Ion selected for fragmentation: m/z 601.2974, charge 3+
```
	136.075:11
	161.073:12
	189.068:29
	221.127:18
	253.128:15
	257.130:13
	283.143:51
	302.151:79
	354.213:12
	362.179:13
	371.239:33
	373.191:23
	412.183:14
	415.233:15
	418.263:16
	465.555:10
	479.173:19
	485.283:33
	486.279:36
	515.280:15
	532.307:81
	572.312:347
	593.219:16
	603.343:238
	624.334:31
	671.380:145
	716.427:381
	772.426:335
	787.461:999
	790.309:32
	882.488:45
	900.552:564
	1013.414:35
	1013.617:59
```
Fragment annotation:
* 371.239 = y_3 +PVR
* 485.283 = y_4 +N
* 572.312 = y_5 +S
* 671.380 = y_6 +V
* 772.426 = y_7 +T
* 412.183 = b_3 +FYT
* 354.213 = y_3-NH3
* 1013.414 = b_8-NH3
* 283.143 = a_2
* 479.173 = internal-TFDD
* 136.075 = imm(Y)
Ranked matches: {"FYTFDDLQTVSNPVR": "90%"}
Theoretical neutral mass: 1800.8683 Da | Precursor mass error: +1.2 ppm | Matched intensity: 27% | Measured neutral mass: 1800.870 Da | Order not shown by the fragments: F1-T3, F4-Q8, P13-R15

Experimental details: The digest was prepared with trypsin. Mass spectrometer used: Q Exactive.